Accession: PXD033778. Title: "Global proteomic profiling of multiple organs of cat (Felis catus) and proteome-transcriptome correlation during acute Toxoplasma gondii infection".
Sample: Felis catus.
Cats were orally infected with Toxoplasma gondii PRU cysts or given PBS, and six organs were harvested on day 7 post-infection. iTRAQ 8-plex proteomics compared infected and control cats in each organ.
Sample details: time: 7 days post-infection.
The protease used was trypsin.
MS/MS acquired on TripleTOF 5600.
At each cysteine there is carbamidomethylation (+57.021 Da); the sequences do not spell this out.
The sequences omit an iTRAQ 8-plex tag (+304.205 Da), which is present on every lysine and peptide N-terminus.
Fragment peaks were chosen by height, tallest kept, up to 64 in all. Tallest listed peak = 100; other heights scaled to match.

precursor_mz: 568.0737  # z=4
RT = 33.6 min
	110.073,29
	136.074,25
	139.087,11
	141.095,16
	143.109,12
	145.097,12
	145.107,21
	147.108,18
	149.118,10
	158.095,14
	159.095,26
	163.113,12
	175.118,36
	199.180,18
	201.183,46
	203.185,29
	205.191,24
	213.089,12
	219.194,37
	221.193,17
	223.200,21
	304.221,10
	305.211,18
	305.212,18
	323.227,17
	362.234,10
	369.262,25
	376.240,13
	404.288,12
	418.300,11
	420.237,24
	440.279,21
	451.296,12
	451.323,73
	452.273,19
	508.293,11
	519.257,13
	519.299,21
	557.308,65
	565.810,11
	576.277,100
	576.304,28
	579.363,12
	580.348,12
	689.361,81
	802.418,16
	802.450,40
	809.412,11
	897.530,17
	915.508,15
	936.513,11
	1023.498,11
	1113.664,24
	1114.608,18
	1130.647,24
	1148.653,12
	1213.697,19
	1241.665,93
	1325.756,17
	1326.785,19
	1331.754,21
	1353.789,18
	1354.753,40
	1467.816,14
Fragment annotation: 158.095 [y1-NH3] | 175.118 [y1] | 305.211 [whole tag] | 369.262 [b1++] | 519.257 [y4] | 557.308 [b4++] | 576.277 [y5] | 689.361 [y6] | 802.450 [y7] | 897.530 [b2] | 915.508 [y8] | 1241.665 [b5] | 1354.753 [b6] | 1467.816 [b7]
Ranked matches:
#1 KCTDQLLLLGQTDR [0.99]
Modifications: only the fixed ones; Share of listed intensity explained: 37%; Cleavages seen: 10 of 13; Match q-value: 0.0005; Source protein: WD repeat domain 11 (WDR11, A0ABI7WS85); Position in protein: 1069-1082; Species: Felis catus; Precursor neutral mass: 2268.266 Da; Order taken from the database: T3-D4, Q11-D13